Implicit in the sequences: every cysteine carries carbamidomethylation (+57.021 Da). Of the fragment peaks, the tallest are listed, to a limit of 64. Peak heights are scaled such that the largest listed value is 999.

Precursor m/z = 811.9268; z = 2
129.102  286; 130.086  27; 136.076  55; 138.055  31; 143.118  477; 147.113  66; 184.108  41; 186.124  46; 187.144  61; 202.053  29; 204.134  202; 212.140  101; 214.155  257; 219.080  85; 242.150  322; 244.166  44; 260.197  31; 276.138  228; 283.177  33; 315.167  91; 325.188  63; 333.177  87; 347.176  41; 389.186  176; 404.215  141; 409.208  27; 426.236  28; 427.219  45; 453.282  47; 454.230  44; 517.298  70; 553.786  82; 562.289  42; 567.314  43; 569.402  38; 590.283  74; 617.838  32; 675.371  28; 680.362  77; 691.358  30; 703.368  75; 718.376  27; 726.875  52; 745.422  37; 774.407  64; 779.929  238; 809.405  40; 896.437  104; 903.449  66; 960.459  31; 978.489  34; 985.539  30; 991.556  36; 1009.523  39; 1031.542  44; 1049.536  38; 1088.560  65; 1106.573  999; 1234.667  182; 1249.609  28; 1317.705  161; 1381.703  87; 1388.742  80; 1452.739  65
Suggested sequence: no peptide assigned
Measured neutral mass: 1621.839 Da

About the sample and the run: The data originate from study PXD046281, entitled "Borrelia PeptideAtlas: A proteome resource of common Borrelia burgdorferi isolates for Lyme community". Taxon: Borreliella burgdorferi.